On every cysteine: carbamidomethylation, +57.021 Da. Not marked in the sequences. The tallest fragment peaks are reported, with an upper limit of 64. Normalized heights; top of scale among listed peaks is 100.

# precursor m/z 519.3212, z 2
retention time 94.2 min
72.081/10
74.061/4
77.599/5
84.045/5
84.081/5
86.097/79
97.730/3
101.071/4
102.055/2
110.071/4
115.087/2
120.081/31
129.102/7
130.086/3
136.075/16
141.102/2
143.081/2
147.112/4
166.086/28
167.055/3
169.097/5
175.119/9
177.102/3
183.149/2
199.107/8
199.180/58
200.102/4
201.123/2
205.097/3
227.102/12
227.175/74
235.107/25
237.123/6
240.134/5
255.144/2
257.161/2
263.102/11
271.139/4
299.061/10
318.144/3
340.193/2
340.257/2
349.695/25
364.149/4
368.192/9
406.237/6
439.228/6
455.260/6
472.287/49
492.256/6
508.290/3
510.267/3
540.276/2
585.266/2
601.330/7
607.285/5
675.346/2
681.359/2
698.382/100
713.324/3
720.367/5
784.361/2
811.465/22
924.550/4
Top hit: ILLPEPSIR, firm
Modifications: none
Elemental formula: C48H84N12O13
Matched intensity: 63%
Bonds covered: 6 of 8
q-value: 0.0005
Protein match: Beta-adrenergic receptor kinase 1 (Grk2, Q99MK8)
Organism: Mus musculus
Observed mass: 1036.628 Da
Order taken from the database: P6-I8
Fragment matches: 175.119 = y1; 472.287 = y4; 601.330 = y5; 698.382 = y6; 349.695 = y6²⁺; 811.465 = y7; 406.237 = y7²⁺; 924.550 = y8; 227.175 = b2; 340.257 = b3; 455.260 = y4-NH3; 681.359 = y6-NH3; 199.180 = a2; 199.107 = int. PE-CO; 201.123 = int. SI; 227.102 = int. PE; 84.045 = imm. E-H2O; 86.097 = imm. L/I; 102.055 = imm. E

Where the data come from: Sampled organism(s): Mus musculus. Sample details: material: whole brain; genotype: wild type (Grb2 fl/fl control). Digested with trypsin. Fragmentation: HCD; instrument: Q Exactive Plus.